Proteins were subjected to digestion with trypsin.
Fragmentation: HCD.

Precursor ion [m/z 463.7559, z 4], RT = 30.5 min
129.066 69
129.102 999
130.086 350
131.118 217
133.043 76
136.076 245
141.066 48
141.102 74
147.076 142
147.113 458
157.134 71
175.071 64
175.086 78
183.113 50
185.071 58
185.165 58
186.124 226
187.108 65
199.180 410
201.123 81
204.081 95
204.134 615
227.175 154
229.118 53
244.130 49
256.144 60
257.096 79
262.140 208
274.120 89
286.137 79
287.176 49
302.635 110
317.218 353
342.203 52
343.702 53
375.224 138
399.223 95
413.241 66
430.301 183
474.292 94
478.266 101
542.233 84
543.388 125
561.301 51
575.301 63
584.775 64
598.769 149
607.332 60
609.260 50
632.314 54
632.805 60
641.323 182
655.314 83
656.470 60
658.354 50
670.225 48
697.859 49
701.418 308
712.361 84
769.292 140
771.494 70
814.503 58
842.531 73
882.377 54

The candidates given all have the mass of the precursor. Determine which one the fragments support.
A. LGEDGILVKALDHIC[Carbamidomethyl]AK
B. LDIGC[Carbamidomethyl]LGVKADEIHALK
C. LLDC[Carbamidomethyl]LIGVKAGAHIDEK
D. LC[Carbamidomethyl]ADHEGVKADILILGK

D; LC[Carbamidomethyl]ADHEGVKADILILGK.

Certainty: 99%
Peak identities: 129.102 -> y1-H2O+, 130.086 -> y1-NH3+, 133.043 -> Imm-C(cam), 147.113 -> y1+, 186.124 -> y2-H2O+, 187.108 -> y2-NH3+, 204.134 -> y2+, 274.120 -> b2+, 286.137 -> internal EGV, 317.218 -> y3+, 342.203 -> internal DIL, 413.241 -> internal ADIL, 430.301 -> y4+, 543.388 -> y5+, 598.769 -> b11++, 655.314 -> b12++, 656.470 -> y6+, 771.494 -> y7+, 842.531 -> y8+, 882.377 -> b8+